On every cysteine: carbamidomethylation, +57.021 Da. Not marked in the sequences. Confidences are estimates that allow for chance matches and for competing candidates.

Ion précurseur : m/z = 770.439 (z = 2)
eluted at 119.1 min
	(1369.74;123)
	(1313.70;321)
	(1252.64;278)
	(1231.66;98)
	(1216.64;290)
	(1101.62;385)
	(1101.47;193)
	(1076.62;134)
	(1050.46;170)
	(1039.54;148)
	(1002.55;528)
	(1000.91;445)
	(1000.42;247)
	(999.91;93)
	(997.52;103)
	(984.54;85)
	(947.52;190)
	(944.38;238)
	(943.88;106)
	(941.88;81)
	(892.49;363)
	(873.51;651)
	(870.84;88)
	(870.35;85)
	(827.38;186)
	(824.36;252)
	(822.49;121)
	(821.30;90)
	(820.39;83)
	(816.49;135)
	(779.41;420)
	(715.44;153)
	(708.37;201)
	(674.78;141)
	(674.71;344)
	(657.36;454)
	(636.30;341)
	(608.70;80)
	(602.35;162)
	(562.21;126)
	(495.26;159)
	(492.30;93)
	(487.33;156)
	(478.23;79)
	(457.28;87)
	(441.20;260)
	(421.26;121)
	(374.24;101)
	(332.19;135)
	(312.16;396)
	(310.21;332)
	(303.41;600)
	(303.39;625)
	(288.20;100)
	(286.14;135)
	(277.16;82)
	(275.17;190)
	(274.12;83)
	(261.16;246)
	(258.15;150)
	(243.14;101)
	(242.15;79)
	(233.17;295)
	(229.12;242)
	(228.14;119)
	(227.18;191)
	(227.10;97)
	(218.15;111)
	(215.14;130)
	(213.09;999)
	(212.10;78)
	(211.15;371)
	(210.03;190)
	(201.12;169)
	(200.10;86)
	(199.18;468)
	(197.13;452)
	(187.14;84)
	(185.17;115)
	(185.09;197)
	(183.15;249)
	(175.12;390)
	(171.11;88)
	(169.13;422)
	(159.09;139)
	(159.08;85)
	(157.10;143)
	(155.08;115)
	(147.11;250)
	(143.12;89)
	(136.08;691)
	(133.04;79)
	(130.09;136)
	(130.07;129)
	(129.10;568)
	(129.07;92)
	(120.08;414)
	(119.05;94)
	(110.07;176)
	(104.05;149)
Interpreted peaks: y(1) +K at 147.11, y(2) +Q at 275.17, y(3) +V at 374.24, y(4) +L at 487.33, y(5) +D at 602.35, y(6) +I at 715.44, y(7) +T at 816.49, y(8) +G at 873.51, y(9) +E at 1002.55, y(10) +V at 1101.62, y(11) +D at 1216.64, y(12) +P at 1313.70, y(12)^2 at 657.36, b(2) +IL at 227.18, y(1)-H2O at 129.10, y(1)-NH3 at 130.09, y(2)-NH3 at 258.15, y(9)-H2O at 984.54, a(2) at 199.18, internal VEG at 286.14, internal PDV at 312.16, internal PDVE at 441.20
Peptide candidates:
- ILPDVEGTIDLVQK (0.99)
Modifications: none
Molecular formula: C69H118N16O23
Monoisotopic mass: 1538.8556 Da
Share of listed intensity explained: 28%
Cleavages seen: 12 of 13
Source protein: Dihydrouridine synthase 2, isoform A (Dus2, Q9VY45)
Position in protein: 171-184
Order not shown by the fragments: none
Probably mixed in: LQCCPTSDGSGAAILASEAFVR (3+, m/z 770.71): y(1) at 175.12, b(2) at 242.15, y(3) at 421.26, y(4) at 492.30, b(4) at 562.21, y(6) at 708.37, y(7) at 779.41, y(8) at 892.49, y(10) at 1076.62

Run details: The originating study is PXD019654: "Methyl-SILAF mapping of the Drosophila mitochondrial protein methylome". Organism: Drosophila melanogaster. Digestion of the proteins employed trypsin. Precursors were fragmented using HCD.